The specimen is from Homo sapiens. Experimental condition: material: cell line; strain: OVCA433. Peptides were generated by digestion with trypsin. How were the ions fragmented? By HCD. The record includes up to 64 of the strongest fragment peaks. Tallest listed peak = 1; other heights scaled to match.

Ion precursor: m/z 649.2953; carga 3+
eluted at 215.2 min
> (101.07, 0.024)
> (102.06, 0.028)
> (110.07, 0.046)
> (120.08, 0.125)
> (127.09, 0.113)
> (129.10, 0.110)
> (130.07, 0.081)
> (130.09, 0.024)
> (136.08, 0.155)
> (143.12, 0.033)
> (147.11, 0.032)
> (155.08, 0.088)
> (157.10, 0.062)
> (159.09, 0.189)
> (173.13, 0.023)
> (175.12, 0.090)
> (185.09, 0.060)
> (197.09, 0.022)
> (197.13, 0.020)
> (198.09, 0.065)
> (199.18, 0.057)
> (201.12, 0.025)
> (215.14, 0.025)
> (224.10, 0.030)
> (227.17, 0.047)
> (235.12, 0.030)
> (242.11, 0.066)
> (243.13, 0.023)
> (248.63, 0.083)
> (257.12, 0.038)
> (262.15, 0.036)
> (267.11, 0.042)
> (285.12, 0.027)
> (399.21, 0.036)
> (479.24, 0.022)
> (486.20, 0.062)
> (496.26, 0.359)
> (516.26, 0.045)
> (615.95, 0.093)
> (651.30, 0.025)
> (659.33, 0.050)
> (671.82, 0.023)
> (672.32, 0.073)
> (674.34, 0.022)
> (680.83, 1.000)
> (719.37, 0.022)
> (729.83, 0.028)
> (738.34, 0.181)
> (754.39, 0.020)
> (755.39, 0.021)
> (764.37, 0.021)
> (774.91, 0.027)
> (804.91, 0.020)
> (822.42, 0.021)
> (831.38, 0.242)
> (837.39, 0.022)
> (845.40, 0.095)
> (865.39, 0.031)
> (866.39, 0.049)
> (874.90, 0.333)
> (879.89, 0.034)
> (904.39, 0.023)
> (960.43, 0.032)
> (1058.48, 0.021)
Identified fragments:
* 175.12 = y1 +R
* 262.15 = y2 +S
* 399.21 = y3 +H
* 496.26 = y4 +P
* 248.63 = y4++
* 659.33 = y5 +Y
* 845.40 = y6 +W
* 960.43 = y7 +D
* 680.83 = y10++ +PFR
* 738.34 = y11++ +D
* 831.38 = y12++ +W
* 874.90 = y13++ +S
* 615.95 = y14+++ +P
* 198.09 = b2 +[Carbamyl]-GP
* 285.12 = b3 +S
* 479.24 = y4-NH3
* 671.82 = y10-H2O++
* 672.32 = y10-NH3++
* 729.83 = y11-NH3++
* 866.39 = y13-NH3++
* 267.11 = b3-H2O
* 257.12 = a3
* 157.10 = PS-CO internal
* 185.09 = PS internal
* 235.12 = PH internal
* 486.20 = PSWD internal
* 516.26 = DPFR internal
* 865.39 = PFRDWY internal
* 110.07 = immonium H
* 120.08 = immonium F
* 136.08 = immonium Y
* 159.09 = immonium W
Assignment: [Carbamyl]-GPSWDPFRDWYPHSR
Match confidence: 99%
Modified residues: carbamylation on the N-terminus
Elemental formula: C90H116N26O24
Calculated monoisotopic mass: 1944.8656 Da
Error: -0.8 ppm
Matched intensity: 76%
Backbone bonds with an ion: 12 of 14
Taxon: Homo sapiens
Measured neutral mass: 1944.864 Da